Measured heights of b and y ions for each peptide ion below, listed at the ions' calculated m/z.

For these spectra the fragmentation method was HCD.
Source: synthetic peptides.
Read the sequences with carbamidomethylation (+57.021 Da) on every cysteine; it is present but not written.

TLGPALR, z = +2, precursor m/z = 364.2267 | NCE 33
175.119	244	y1
215.139	999	b2
228.650	10	y4²⁺
257.161	22	y5²⁺
288.203	16	y2
359.240	16	y3
456.293	43	y4
513.314	7	y5

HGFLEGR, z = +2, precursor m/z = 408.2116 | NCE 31
175.119	232	y1
195.088	335	b2
232.140	279	y2
292.645	5	b5²⁺
311.171	30	y5²⁺
321.156	3	b6²⁺
342.156	74	b3
361.183	34	y3
455.240	66	b4
474.267	95	y4
584.283	80	b5
621.336	315	y5
641.304	3	b6
678.357	999	y6

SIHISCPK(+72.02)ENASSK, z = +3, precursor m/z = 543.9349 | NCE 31
147.113	489	y1
201.123	245	b2
234.145	240	y2
253.632	13	y5²⁺
269.653	8	b5²⁺
321.177	340	y3
338.182	342	b3
392.214	324	y4
451.266	438	b4
466.738	621	y8²⁺
506.257	377	y5
538.298	304	b5
546.753	21	y9²⁺
619.795	18	b10²⁺
635.299	999	y6
835.416	264	y7
932.468	386	y8
1092.499	12	y9
1179.531	17	y10

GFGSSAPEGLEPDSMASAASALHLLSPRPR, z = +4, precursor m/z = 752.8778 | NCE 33
175.119	304	y1
205.097	56	b2
262.119	51	b3
544.838	90	y9²⁺
623.873	208	y11²⁺
659.391	265	y12²⁺
659.683	90	y19³⁺
694.910	224	y13²⁺
725.442	91	y6
738.426	569	y14²⁺
773.944	629	y15²⁺
790.337	94	b9
834.764	143	y24³⁺
839.464	151	y16²⁺
882.981	341	y17²⁺
887.454	147	y26³⁺
940.494	178	y18²⁺
989.020	999	y19²⁺
1032.463	99	b11
1053.542	212	y20²⁺
1138.594	68	y22²⁺
1251.642	94	y24²⁺

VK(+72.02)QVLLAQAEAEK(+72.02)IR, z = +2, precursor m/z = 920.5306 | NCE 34
175.119	391	y1
288.203	90	y2
300.192	540	b2
428.250	544	b3
488.319	154	y3
527.319	188	b4
617.362	69	y4
640.403	83	b5
688.399	188	y5
817.441	146	y6
888.479	999	y7
1016.537	467	y8
1087.574	961	y9
1200.658	779	y10
1313.742	655	y11
1412.811	298	y12
1540.869	346	y13

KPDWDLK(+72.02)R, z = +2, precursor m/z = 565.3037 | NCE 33
175.119	999	y1
226.155	232	b2
341.182	148	b3
375.235	348	y2
488.319	693	y3
501.256	399	y7²⁺
603.346	250	y4
642.288	49	b5
789.425	791	y5
904.452	831	y6
1001.505	920	y7

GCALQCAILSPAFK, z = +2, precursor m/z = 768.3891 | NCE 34
147.113	148	y1
218.059	302	b2
289.096	964	b3
294.181	300	y2
365.218	84	y3
402.181	141	b4
462.271	999	y4
530.239	29	b5
549.303	596	y5
624.344	42	y11²⁺
662.387	338	y6
761.307	52	b7
775.471	204	y7
846.508	294	y8
874.391	31	b8
1006.539	491	y9
1134.598	252	y10
1247.682	146	y11
1318.719	75	y12

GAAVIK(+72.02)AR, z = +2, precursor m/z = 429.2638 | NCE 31
129.066	213	b2
175.119	68	y1
200.103	402	b3
246.156	87	y2
280.182	111	y4²⁺
299.171	95	b4
329.716	45	y5²⁺
365.235	12	y6²⁺
446.272	269	y3
559.356	999	y4
612.372	1	b6
658.425	312	y5
683.409	3	b7
729.462	163	y6

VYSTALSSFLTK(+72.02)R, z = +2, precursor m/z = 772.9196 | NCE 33
175.119	144	y1
263.139	240	b2
350.171	59	b3
375.235	72	y2
476.283	154	y3
522.256	34	b5
589.367	134	y4
635.340	6	b6
736.435	185	y5
823.467	369	y6
910.499	999	y7
956.472	8	b9
1023.583	693	y8
1094.620	331	y9
1195.668	228	y10
1282.700	627	y11
1445.763	31	y12

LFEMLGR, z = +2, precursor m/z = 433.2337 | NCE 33
175.119	306	y1
232.140	122	y2
261.160	220	b2
345.224	184	y3
390.202	20	b3
476.265	488	y4
605.308	999	y5
752.376	574	y6